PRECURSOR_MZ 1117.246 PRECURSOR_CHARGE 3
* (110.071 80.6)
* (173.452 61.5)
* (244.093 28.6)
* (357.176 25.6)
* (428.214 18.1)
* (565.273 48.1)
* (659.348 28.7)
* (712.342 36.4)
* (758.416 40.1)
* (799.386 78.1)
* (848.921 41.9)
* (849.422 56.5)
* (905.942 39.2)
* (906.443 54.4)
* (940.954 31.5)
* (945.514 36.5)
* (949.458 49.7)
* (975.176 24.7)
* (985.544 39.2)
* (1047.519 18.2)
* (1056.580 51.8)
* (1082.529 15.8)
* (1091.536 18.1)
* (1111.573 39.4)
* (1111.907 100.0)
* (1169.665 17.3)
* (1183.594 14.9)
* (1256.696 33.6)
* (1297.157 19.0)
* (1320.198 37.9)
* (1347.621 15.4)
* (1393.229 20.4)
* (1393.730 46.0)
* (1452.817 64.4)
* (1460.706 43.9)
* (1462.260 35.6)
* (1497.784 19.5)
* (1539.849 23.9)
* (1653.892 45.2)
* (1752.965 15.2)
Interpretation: DAGLAHFYEETLLHVNSPVSIANIVANEVAR
Reliability: high, 99%
Competing matches: n/a
PTMs: none
Monoisotopic mass: 3348.7103 Da
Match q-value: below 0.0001
Protein match: Glutamine--tRNA ligase (glnS, A0AA86AL08)
Residues: 599-629
Species: Sulfurospirillum multivorans
Measured neutral mass: 3348.716 Da
Peak assignments:
* (110.071 80.6) = Imm-H
* (173.452 61.5) = ?
* (244.093 28.6) = b3
* (357.176 25.6) = b4
* (428.214 18.1) = b5
* (565.273 48.1) = b6
* (659.348 28.7) = y6
* (712.342 36.4) = b7
* (758.416 40.1) = y7
* (799.386 78.1) = b14(2+)
* (848.921 41.9) = b15(2+)
* (849.422 56.5) = b15(2+)+i
* (905.942 39.2) = b16(2+)
* (906.443 54.4) = b16(2+)+i
* (940.954 31.5) = ?
* (945.514 36.5) = y18(2+)
* (949.458 49.7) = b17(2+)
* (975.176 24.7) = ?
* (985.544 39.2) = y9
* (1047.519 18.2) = b19(2+)
* (1056.580 51.8) = y10
* (1082.529 15.8) = b20-NH3(2+)
* (1091.536 18.1) = ?
* (1111.573 39.4) = prec-NH3(3+)
* (1111.907 100.0) = prec-NH3(3+)+i
* (1169.665 17.3) = y11
* (1183.594 14.9) = ?
* (1256.696 33.6) = y12
* (1297.157 19.0) = ?
* (1320.198 37.9) = ?
* (1347.621 15.4) = b12
* (1393.229 20.4) = y25(2+)
* (1393.730 46.0) = y25(2+)+i
* (1452.817 64.4) = y14
* (1460.706 43.9) = b13
* (1462.260 35.6) = ?
* (1497.784 19.5) = ?
* (1539.849 23.9) = y15
* (1653.892 45.2) = y16
* (1752.965 15.2) = y17

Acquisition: Organisms in this study: Sulfurospirillum multivorans and Sulfurospirillum cavolei NBRC 109482. Conditions of this sample: material: cells; extract: crude extract, short SDS gel cleanup. Enzymatic digestion was performed using trypsin. Note that the data were acquired on Orbitrap Fusion with HCD fragmentation.